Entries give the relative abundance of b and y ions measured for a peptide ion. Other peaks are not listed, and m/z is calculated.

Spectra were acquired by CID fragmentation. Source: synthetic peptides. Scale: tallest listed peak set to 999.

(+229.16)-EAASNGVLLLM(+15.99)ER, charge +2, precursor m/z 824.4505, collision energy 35
304.16 81 y2
359.21 790 b1
430.25 604 b2
451.20 139 y3
473.77 151 y8^2
501.29 732 b3
530.79 12 y9^2
564.28 314 y4
574.31 12 y10^2
588.32 360 b4
677.37 302 y5
702.36 441 b5
759.38 360 b6
790.45 372 y6
858.45 895 b7
889.52 81 y7
946.54 244 y8
971.54 883 b8
1060.58 349 y9
1084.62 999 b9
1147.61 511 y10
1197.70 674 b10
1218.65 337 y11
1289.69 511 y12
1344.74 58 b11
1473.78 407 b12

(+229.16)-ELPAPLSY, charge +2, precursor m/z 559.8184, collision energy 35
182.08 40 y1
269.11 180 y2
472.30 80 b2
479.25 759 y4
550.29 20 y5
640.39 999 b4
647.34 70 y6
850.52 340 b6
937.56 90 b7

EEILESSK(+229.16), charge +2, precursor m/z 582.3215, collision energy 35
259.09 20 b2
372.18 60 b3
376.28 150 y1
396.74 20 y5^2
453.28 60 y6^2
463.31 140 y2
485.26 70 b4
517.80 20 y7^2
550.34 999 y3
614.30 120 b5
679.38 170 y4
701.34 50 b6
788.37 30 b7
792.47 100 y5
905.55 20 y6

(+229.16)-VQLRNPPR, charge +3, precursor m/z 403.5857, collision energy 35
136.59 20 y2^2
175.12 500 y1
185.12 80 y3^2
242.14 30 y4^2
272.17 180 y2
320.19 60 y5^2
329.24 200 b1
363.74 729 b4^2
369.22 809 y3
376.73 200 y6^2
420.77 999 b5^2
440.76 140 y7^2
457.30 539 b2
469.29 260 b6^2
483.27 549 y4
517.82 370 b7^2
570.38 210 b3
639.37 10 y5
726.48 20 b4

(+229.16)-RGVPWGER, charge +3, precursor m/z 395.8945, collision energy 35
175.12 280 y1
193.64 40 b1^2
222.15 70 b2^2
271.68 40 b3^2
274.13 20 y4^2
320.21 50 b4^2
322.66 180 y5^2
361.18 150 y3
386.27 10 b1
413.25 70 b5^2
441.76 130 b6^2
506.28 999 b7^2
542.36 40 b3
547.26 120 y4
644.32 120 y5
743.38 10 y6
800.40 10 y7

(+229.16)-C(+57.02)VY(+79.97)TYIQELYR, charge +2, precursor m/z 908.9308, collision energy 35
338.18 70 y2
354.69 10 y5^2
390.20 230 b1
451.27 230 y3
489.27 350 b2
543.28 10 y8^2
580.31 200 y4
664.80 100 y9^2
708.37 360 y5
714.33 40 y10^2
732.30 999 b3
821.45 230 y6
833.35 749 b4
984.51 200 y7
996.41 340 b5
1085.56 190 y8
1109.49 539 b6
1237.55 250 b7
1328.59 280 y9
1366.60 270 b8
1427.66 270 y10
1479.68 150 b9
1642.74 180 b10